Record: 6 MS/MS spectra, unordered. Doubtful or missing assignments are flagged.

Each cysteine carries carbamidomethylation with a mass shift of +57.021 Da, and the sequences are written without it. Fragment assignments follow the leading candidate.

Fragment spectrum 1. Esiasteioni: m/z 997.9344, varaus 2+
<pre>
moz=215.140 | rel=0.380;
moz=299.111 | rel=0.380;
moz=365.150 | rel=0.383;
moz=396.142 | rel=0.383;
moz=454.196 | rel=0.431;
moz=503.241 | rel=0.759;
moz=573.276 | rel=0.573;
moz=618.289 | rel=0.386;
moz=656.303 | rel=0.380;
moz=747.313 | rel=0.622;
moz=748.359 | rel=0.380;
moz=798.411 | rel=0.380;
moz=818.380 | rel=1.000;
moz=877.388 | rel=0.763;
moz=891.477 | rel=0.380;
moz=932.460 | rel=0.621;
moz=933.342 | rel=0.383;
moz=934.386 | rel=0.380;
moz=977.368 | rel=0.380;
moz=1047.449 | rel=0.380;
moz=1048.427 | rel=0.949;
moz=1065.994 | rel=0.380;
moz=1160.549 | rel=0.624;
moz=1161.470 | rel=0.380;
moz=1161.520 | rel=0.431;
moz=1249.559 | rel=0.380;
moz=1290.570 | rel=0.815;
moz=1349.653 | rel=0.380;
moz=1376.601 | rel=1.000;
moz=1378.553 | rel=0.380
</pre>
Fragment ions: 618.289 y5, 747.313 y6 +E, 818.380 y7 +A, 1047.449 y9 +ND, 1160.549 y10 +L, 1376.601 y12 +SE, 454.196 b5-H2O, 215.140 a2
First choice: EIGN(+0.98)GFSELNDAEDQAER
Assignment confidence: 85%
Explained intensity: 31%
From protein: Lysine--tRNA ligase, heat inducible (lysU, P0A8N6)
Observed mass: 1993.854 Da

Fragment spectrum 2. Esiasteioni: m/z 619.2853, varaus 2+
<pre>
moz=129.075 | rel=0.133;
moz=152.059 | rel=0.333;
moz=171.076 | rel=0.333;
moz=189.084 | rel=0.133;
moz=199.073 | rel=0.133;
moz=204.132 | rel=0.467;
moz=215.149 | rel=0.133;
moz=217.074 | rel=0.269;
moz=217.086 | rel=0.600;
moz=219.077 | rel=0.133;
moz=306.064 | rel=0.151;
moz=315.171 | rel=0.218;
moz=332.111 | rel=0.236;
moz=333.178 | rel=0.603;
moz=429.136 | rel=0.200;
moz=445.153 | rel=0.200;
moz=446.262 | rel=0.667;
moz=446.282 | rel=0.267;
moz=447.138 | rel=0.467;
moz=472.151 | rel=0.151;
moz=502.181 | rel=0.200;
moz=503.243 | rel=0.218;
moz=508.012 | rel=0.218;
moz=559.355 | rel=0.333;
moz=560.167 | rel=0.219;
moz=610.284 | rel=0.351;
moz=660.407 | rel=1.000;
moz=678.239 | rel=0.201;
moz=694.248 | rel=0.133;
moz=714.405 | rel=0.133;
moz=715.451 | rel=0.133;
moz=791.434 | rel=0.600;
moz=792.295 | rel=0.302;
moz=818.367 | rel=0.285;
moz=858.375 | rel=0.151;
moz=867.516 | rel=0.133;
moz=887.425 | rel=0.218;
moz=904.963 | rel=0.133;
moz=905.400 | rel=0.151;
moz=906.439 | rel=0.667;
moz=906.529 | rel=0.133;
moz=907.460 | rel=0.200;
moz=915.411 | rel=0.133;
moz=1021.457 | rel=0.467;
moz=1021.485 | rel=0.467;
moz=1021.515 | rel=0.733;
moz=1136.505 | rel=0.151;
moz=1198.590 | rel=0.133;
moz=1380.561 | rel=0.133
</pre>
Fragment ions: 204.132 y2 +GK, 333.178 y3 +E, 446.262 y4 +I, 559.355 y5 +I, 791.434 y7 +MT, 1021.485 y9 +DD, 1136.505 y10 +D, 332.111 b3 +TDD, 447.138 b4 +D, 792.295 b7 +MTI, 905.400 b8 +I, 315.171 y3-H2O, 199.073 b2-H2O, 560.167 b5-H2O, 189.084 a2, 610.284 p-H2O++
First choice: TDDDMTIIEGK
Assignment confidence: 99%
Explained intensity: 39%
From protein: UPF0337 protein YjbJ (yjbJ, P68207)
Observed mass: 1236.556 Da
Specificity: one end was not made by the enzyme

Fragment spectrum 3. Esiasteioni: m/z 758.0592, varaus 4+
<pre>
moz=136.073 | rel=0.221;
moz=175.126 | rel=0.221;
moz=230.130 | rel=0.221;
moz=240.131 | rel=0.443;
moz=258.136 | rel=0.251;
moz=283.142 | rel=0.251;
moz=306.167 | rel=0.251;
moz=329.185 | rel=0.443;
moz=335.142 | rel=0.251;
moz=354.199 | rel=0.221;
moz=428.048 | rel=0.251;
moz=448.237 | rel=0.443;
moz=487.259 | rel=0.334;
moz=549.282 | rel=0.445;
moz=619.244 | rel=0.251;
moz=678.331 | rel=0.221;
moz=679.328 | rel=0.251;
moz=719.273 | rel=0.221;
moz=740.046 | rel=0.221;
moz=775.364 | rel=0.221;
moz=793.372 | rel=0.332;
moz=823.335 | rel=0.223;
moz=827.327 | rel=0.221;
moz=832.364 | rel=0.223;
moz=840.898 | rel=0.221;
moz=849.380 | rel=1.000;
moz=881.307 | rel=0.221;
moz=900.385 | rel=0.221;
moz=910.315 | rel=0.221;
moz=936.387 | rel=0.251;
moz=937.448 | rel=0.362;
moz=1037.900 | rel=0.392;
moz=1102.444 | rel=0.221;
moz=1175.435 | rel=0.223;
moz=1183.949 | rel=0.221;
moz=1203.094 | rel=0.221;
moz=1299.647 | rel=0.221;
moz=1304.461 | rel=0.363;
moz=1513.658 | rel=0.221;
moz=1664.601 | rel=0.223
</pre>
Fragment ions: 448.237 y3 +LCR, 549.282 y4 +T, 678.331 y5 +E, 849.380 y7 +GN, 329.185 b4, 1175.435 b20++, 832.364 y7-NH3, 240.131 b3-H2O, 136.073 immonium Y, 679.328 y5 M+1
First choice: ASVAWFYEGCGHCEYCNSGNETLCR picked at isotope +2
Assignment confidence: 55%
Observed mass: 3028.208 Da (M+2 peak)

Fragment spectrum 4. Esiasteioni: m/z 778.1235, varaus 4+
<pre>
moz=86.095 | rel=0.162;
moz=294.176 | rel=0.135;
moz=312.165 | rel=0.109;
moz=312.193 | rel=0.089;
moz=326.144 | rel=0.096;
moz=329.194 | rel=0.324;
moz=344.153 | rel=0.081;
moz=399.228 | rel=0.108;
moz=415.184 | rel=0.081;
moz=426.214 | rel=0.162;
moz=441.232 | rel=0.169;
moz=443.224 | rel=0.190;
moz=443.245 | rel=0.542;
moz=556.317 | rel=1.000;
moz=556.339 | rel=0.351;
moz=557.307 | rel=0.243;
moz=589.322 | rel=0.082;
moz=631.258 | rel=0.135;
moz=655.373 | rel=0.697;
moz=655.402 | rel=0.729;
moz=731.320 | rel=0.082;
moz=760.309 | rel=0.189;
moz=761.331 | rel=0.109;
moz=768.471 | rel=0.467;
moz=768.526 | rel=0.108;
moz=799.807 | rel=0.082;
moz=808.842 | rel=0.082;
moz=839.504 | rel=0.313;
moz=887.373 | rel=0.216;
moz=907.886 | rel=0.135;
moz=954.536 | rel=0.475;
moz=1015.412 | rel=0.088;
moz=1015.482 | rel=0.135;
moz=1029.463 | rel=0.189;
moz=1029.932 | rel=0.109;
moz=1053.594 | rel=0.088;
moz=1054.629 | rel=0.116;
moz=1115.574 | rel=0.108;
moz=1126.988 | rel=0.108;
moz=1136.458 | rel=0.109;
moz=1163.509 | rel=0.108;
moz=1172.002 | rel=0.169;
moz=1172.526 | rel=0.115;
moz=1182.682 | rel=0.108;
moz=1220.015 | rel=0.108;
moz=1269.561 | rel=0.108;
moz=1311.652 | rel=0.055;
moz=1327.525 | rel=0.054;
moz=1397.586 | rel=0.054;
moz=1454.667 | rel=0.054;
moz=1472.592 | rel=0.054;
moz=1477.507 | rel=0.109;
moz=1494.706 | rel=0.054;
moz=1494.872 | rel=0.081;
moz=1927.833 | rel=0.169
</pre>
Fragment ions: 329.194 y3 +PGR, 556.317 y5 +LN, 768.471 y7 +LV, 839.504 y8 +A, 954.536 y9 +D, 1053.594 y10 +V, 631.258 b5, 887.373 b7 +QQ, 1015.412 b8 +Q, 1472.592 b12, 907.886 b16++, 1927.833 b17 +L, 312.165 y3-NH3, 426.214 y4-NH3, 799.807 b14-H2O++, 1126.988 b20-H2O++, 312.193 int. PTL, 415.184 int. EVDA, 441.232 int. PTLE, 86.095 immonium L/I
First choice: SHW(+3.99)SEQQQNNDNGSPTLEVDALVLNPGR
Assignment confidence: 35%
Observed mass: 3108.465 Da

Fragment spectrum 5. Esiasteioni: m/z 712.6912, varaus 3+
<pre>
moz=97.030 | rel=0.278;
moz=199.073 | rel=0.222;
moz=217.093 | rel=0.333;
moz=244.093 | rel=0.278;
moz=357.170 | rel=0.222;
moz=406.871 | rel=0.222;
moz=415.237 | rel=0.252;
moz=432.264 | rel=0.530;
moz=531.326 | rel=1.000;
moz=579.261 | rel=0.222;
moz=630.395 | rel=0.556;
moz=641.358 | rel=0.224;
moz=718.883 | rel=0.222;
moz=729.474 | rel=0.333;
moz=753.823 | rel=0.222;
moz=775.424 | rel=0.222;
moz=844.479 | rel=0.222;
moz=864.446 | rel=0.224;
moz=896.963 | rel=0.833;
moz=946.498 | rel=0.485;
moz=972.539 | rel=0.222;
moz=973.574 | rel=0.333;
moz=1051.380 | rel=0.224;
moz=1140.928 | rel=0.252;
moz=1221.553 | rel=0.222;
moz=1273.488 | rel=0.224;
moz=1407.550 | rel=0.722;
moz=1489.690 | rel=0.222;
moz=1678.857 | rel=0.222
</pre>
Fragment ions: 432.264 y4, 531.326 y5 +V, 630.395 y6 +V, 729.474 y7 +V, 844.479 y8 +D, 972.539 y10 +GA, 718.883 y14++, 775.424 y15++ +L, 1678.857 y16 +E, 896.963 y17++ +N, 946.498 y18++ +V, 1221.553 b11, 415.237 y4-NH3, 244.093 int. NE
First choice: DEVNELAEELGADVVVIGSR with a sodium ion in place of a proton (+21.982 Da); the site is not settled
Assignment confidence: 90%
From protein: Universal stress protein G (uspG, Q8XBT3)
Observed mass: 2135.052 Da

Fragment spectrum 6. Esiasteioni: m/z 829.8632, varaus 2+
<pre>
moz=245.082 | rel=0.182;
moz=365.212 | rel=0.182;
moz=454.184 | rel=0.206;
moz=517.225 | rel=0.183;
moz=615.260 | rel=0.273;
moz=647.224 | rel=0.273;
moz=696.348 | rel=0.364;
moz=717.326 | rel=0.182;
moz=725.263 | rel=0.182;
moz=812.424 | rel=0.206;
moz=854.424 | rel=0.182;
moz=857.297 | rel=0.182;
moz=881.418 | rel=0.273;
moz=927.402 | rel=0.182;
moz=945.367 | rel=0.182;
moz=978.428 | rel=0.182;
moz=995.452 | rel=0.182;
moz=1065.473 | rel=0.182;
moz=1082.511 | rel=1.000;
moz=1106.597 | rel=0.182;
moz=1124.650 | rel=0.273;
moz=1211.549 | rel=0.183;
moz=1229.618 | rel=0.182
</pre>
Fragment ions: 365.212 y3 +AFK, 696.348 y6 +MAE, 881.418 y8 +NA, 995.452 y9 +N, 1082.511 y10 +S, 978.428 y9-NH3, 1065.473 y10-NH3, 1211.549 y11-H2O, 647.224 b6-NH3, 945.367 b9-H2O
First choice: EDANFSNNAMAEAFK
Assignment confidence: 90%
Explained intensity: 54%
From protein: Small ribosomal subunit protein bS1 (rpsA, P0AG69)
Observed mass: 1657.712 Da
Specificity: one end was not made by the enzyme

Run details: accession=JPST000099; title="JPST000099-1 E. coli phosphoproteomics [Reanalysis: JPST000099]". Organism: Escherichia coli. Enzyme used for proteolysis: trypsin. What were the spectra measured on? TripleTOF 5600.